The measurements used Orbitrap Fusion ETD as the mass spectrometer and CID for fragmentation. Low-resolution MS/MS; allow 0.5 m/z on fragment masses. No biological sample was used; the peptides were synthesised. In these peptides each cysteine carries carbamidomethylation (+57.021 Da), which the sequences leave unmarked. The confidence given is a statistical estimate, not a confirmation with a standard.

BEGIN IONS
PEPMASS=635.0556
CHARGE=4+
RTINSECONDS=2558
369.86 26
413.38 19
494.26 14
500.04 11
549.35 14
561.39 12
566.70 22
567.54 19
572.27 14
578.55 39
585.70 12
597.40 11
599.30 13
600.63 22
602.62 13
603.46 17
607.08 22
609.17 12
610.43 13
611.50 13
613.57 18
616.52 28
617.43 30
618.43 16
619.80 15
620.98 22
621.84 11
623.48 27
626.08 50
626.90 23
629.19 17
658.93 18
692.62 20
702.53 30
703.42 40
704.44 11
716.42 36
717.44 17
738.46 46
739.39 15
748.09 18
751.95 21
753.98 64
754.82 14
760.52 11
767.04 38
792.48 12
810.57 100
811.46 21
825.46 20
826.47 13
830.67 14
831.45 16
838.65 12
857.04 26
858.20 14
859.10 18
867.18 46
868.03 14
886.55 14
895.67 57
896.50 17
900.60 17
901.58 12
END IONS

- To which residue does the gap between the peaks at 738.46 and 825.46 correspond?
  Difference 87.00, in line with serine (S) (residue mass 87.03).

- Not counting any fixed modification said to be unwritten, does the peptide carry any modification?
  None.

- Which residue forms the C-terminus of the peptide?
  K, that is, lysine.

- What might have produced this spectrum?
  YDLANQDHMMDAPPLSPFPHIK
Estimated probability: 0.99

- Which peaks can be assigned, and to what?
  753.98: y20+++, 738.46: y6+, 703.42: b12++, 716.42: y19+++ or y13-H2O++, 857.04: b15++, 751.95: b13++, 825.46: y7+, 900.60: b16++, 739.39: y6+ isotope, 494.26: y4+, 602.62: y11++, 610.43: b10++, 826.47: y7+ isotope

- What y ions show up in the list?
  y4, y6, y7, y11 and y20.

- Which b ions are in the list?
  b10, b12, b13, b15 and b16.